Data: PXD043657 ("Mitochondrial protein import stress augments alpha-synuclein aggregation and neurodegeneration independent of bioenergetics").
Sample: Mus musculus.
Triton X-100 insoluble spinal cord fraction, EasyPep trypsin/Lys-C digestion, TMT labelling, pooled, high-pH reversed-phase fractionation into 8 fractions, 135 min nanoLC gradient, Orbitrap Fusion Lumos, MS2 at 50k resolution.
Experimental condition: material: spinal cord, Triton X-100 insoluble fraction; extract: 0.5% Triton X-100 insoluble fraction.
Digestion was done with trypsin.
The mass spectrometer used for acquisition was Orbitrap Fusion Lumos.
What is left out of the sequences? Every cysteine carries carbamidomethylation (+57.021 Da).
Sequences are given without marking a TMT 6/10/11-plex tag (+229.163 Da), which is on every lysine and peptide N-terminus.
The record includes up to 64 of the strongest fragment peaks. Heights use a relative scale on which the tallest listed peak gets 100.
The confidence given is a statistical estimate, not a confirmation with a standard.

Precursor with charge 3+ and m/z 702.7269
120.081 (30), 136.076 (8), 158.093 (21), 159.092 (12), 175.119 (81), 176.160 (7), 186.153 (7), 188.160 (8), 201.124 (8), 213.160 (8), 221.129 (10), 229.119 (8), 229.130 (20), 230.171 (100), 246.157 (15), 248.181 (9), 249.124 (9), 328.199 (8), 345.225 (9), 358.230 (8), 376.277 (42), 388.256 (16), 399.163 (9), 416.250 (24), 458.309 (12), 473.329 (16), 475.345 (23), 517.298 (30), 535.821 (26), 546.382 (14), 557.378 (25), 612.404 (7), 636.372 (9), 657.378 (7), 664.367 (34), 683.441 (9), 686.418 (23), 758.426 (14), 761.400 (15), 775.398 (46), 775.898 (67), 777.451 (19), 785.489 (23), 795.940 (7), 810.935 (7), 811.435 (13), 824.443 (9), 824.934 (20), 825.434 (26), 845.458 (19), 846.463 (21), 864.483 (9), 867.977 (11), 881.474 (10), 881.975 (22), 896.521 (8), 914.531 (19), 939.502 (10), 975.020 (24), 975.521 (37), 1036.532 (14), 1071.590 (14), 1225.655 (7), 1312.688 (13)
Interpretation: WTFLSGDREVEVLVAR (0.99)
Modified residues: only the fixed ones; Monoisotopic mass: 2105.1472 Da; Mass error: +5.5 ppm; Explained intensity: 67%; Cleavages seen: 14 of 15; Species: Mus musculus; Stretches of unproven order: G6-D7
Explained peaks: 120.081: imm F, 158.093: y1-17, 159.092: imm W, 175.119: y1, 201.124: internal LS, 213.160: internal VL, 221.129: internal TF-28, 229.119: internal EV, 229.130: y2-17, 230.171: cleaved tag, 246.157: y2, 249.124: internal TF, 328.199: y3-17, 345.225: y3, 388.256: a1, 416.250: b1, 458.309: y4, 517.298: b2, 535.821: y9(2+), 557.378: y5, 636.372: a3, 664.367: b3, 686.418: y6, 775.398: b11(2+), 775.898: b11(2+)+i, 777.451: b4, 785.489: y7, 824.934: b12(2+), 825.434: b12(2+)+i, 864.483: b5, 881.474: b13(2+), 896.521: y8-18, 914.531: y8, 1036.532: b7, 1225.655: y11-17, 1312.688: y12-17